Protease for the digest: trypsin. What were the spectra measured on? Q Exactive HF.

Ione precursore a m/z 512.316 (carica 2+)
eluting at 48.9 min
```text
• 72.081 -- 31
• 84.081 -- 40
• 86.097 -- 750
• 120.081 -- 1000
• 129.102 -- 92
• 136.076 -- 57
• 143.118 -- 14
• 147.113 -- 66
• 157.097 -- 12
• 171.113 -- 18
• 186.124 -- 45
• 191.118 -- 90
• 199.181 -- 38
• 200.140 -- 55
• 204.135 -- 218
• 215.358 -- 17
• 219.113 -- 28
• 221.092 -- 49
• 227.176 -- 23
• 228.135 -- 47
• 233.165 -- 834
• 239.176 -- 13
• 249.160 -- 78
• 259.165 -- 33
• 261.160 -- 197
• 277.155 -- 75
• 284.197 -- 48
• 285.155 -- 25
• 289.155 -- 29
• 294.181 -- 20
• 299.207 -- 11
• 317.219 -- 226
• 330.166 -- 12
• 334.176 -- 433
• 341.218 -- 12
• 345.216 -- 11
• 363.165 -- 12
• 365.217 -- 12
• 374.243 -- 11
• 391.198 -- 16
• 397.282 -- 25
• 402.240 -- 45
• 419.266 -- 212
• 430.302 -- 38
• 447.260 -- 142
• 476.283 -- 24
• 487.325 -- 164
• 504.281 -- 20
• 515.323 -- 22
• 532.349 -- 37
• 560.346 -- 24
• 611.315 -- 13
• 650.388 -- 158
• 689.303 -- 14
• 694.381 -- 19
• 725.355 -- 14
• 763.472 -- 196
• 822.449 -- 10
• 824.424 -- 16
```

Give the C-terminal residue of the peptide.
Lysine (K)

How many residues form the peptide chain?
Peptide length = 9 residues.

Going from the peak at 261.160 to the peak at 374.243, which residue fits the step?
Gap 113.083: leucine or isoleucine (L/I), residue mass 113.084.

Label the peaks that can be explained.
147.113 -> y1, 204.135 -> y2, 317.219 -> y3, 430.302 -> y4, 487.325 -> y5, 650.388 -> y6, 763.472 -> y7, 261.160 -> b2, 374.243 -> b3, 129.102 -> y1-H2O, 186.124 -> y2-H2O, 299.207 -> y3-H2O, 233.165 -> a2, 143.118 -> int. GL-CO, 171.113 -> int. GL, 199.181 -> int. IL-CO, 221.092 -> int. YG, 227.176 -> int. IL, 249.160 -> int. LY-CO, 277.155 -> int. LY, 284.197 -> int. GLI, 334.176 -> int. LYG, 341.218 -> int. GLIG, 447.260 -> int. ILYG, 84.081 -> imm. K-NH3, 86.097 -> imm. L/I, 120.081 -> imm. F, 136.076 -> imm. Y

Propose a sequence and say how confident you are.
FILYGLIGK
Confidence: 0.99

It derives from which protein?
Tenascin XB (Tnxb, A0A5F8MPH8), residues 1356 to 1364.